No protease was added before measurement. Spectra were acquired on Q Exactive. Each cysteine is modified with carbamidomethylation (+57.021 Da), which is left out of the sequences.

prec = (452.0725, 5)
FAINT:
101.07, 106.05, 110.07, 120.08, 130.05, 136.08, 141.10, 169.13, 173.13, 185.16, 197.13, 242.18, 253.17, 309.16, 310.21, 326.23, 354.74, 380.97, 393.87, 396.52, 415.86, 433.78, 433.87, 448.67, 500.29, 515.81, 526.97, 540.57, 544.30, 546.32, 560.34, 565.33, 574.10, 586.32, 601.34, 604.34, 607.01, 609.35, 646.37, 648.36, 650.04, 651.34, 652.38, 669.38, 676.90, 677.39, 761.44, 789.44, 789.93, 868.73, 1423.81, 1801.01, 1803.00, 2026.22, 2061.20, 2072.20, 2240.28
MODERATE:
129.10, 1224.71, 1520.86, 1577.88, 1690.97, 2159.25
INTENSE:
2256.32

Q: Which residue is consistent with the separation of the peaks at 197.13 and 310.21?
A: The gap is 113.08, which matches leucine or isoleucine (L/I), residue mass 113.08.

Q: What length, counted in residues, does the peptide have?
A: 21 amino acid residues.

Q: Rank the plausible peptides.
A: PVLKQLGPAQPKKRPDRGALS
Confidence: 99%
Next best: none found

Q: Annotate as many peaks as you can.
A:
- 101.07: Q immonium
- 106.05: y1
- 169.13: a2
- 197.13: b2
- 310.21: b3
- 448.67: p-NH3(5+)
- 500.29: y9(2+)
- 565.33: b11(2+)
- 604.34: y11-NH3(2+)
- 607.01: y17(3+)
- 676.90: y12(2+)
- 789.44: y15(2+)
- 1224.71: y11
- 1423.81: y13
- 1520.86: y14
- 1577.88: y15
- 1690.97: y16
- 1801.01: y17-H2O
- 2159.25: y20
- 2256.32: p